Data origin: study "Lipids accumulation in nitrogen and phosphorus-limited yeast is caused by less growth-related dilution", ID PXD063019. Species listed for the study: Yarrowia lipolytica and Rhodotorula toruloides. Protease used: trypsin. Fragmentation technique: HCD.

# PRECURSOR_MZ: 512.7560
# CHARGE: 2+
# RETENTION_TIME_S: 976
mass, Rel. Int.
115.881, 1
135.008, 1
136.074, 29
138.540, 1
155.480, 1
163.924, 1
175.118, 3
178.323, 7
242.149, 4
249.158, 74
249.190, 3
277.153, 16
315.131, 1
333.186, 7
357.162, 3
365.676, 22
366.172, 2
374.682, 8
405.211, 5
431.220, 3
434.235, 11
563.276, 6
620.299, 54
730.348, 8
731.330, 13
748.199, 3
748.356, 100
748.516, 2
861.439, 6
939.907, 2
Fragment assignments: 175.118: y1 +R, 333.186: y3 +GT, 434.235: y4 +T, 563.276: y5 +E, 620.299: y6 +G, 748.356: y7 +Q, 374.682: y7^2+, 861.439: y8 +I, 431.220: y8^2+, 277.153: b2 +YI, 405.211: b3 +Q, 730.348: y7-H2O, 365.676: y7-H2O^2+, 366.172: y7-NH3^2+, 731.330: b7-H2O, 249.158: a2, 242.149: internal IQ, 315.131: internal QGE, 136.074: imm. Y
Sequences that fit: {"YIQGETGTR": "98%"}
Modifications: none
Error: -1.0 ppm
Cleavages seen: 7 of 8
Precursor neutral mass: 1023.497 Da